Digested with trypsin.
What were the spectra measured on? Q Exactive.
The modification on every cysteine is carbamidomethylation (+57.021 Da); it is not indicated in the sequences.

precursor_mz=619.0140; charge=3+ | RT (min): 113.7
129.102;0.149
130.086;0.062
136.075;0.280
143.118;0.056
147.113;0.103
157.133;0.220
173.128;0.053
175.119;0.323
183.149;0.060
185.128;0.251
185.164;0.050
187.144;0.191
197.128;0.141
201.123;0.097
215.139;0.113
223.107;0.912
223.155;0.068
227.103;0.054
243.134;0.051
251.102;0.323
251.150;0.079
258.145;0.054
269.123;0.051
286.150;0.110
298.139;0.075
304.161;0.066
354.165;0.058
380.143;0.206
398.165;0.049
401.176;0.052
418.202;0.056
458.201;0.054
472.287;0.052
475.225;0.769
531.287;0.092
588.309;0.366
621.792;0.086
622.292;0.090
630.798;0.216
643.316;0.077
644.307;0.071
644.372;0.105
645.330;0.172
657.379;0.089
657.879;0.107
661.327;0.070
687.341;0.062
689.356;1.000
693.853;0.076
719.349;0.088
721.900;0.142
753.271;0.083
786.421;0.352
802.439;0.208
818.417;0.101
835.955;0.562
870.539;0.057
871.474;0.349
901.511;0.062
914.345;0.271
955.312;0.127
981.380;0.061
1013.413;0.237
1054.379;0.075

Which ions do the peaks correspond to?
175.119: y1; 304.161: y2; 531.287: y4; 644.372: y5; 870.539: y7; 657.379: y11++; 721.900: y12++; 786.421: y13++; 835.955: y14++; 871.474: y15++; 185.128: b2; 286.150: y2-H2O; 157.133: a2; 657.879: y11++ iso1

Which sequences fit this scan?
LAVEETRGELLLNLER (very high)

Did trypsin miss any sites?
1: after R7.

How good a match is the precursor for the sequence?
The computed m/z is 619.0143; the error is therefore -0.5 ppm.

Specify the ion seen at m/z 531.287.
m/z 531.287 is labelled y4, which refers to the last 4 residues (NLER), charge 1+.